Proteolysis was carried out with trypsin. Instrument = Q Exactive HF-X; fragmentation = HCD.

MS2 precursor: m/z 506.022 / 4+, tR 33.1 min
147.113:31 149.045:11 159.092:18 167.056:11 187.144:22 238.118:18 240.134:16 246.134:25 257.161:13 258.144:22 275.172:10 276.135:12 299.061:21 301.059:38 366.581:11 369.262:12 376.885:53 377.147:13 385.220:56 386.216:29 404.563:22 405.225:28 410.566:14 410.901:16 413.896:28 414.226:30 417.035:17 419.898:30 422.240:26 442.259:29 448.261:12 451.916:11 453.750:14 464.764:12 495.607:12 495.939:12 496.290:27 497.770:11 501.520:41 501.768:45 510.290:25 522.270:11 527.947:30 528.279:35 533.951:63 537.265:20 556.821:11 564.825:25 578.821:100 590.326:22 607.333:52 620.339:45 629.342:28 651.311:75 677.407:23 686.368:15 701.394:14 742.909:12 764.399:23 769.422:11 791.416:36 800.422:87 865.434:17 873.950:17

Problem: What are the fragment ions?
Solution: {"y1 +K": 147.113, "y2 +Q": 275.172, "y3 +F": 422.240, "y4 +D": 537.265, "y5 +N": 651.311, "y6 +L": 764.399, "y7 +T": 865.434, "b6": 769.422, "b6++": 385.220, "b7++ +H": 453.750, "b8++ +L": 510.290, "b9++ +H": 578.821, "b9+++": 386.216, "b10++ +T": 629.342, "b10+++": 419.898, "b12++ +LN": 742.909, "b12+++": 495.607, "b13++ +D": 800.422, "b13+++": 533.951, "b14++ +F": 873.950, "y2-H2O": 257.161, "y2-NH3": 258.144, "b10-H2O++": 620.339, "b13-H2O++": 791.416, "parent-H2O++++": 501.520, "parent-NH3++++": 501.768, "internal FQ": 276.135, "internal NDF": 377.147, "b12+++ M+1": 495.939}

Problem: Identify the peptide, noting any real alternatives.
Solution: VEIRRDHLHTLNDFQK [0.99]